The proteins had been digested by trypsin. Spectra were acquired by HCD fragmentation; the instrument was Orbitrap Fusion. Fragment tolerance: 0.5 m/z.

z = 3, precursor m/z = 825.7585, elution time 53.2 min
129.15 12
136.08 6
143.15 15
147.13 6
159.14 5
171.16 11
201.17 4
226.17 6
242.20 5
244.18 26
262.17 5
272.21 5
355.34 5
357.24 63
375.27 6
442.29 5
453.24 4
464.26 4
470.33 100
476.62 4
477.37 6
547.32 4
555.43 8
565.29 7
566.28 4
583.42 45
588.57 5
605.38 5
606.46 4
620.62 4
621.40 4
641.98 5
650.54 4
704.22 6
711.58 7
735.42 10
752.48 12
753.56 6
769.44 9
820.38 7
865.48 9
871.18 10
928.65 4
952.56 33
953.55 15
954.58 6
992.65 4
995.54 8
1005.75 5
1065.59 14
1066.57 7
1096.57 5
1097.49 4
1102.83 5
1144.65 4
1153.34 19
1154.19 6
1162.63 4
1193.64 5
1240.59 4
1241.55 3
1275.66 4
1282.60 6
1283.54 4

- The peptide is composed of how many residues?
  Peptide length = 22 residues.

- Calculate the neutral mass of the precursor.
  With 1.00728 as the proton mass, (m/z − 1.00728) × 3 = 2474.254 Da.

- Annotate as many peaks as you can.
  147.13: y1, 477.37: y4, 605.38: y5, 752.48: y6, 865.48: y7, 952.56: y8, 1065.59: y9, 871.18: y15²⁺, 928.65: y16²⁺, 992.65: y17²⁺, 1102.83: y19²⁺, 1153.34: y20²⁺, 769.44: y20³⁺, 171.16: b2, 272.21: b3, 735.42: b7, 995.54: b9, 1096.57: b10, 1282.60: b12, 641.98: b12²⁺, 129.15: y1-H2O, 143.15: a2, 244.18: a3, 464.26: a5, 136.08: imm(Y), 753.56: y6+i, 953.55: y8+i, 1066.57: y9+i, 1097.49: b10+i, 1283.54: b12+i

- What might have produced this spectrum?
  1. AVTGYKDPYTGEQISLFQAMKK (prob. 0.99)

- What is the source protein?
  Plectin (Plec, Q9QXS1), residues 2917 to 2938.

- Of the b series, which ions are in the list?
  b2, b3, b7, b9, b10 and b12.

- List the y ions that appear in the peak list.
  y1, y4, y5, y6, y7, y8, y9, y15, y16, y17, y19 and y20.

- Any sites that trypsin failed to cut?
  2, namely after K6 and K21.